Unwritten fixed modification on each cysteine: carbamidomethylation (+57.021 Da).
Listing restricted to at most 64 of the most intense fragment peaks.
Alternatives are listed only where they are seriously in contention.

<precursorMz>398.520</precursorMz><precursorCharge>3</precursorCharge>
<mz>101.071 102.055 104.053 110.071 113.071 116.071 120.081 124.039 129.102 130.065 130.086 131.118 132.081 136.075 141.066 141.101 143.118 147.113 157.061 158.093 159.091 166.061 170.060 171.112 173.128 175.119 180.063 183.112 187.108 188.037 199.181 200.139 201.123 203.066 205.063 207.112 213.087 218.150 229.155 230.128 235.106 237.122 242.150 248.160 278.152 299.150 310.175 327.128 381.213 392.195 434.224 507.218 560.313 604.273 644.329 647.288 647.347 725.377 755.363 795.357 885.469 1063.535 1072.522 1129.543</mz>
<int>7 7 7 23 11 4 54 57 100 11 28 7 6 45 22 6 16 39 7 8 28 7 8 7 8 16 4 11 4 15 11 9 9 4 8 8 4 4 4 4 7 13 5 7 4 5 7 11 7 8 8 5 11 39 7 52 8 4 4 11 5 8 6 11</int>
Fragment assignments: y1 +K at 147.113 | y2 +M at 278.152 | y3 +N at 392.195 | y4 +D at 507.218 | y5 +P at 604.273 | b2 +GM(ox) at 205.063 | y1-H2O at 129.102 | y1-NH3 at 130.086 | y9-CH4SO at 1072.522 | b2-CH4SO at 141.066 | immonium M at 104.053 | immonium W at 159.091
Candidates, best first:
1. GM(ox)WAKPDNMK | 99%
Elemental formula: C51H80N14O15S2
Cleavages seen: 6 of 9
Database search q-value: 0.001
Measured neutral mass: 1192.538 Da
Residues the ladder does not order: G1-M2, W3-K5

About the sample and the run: Peptides were produced with trypsin as the protease. Instrument = Q Exactive. Charge deconvolution was applied to those fragments whose charge was readable.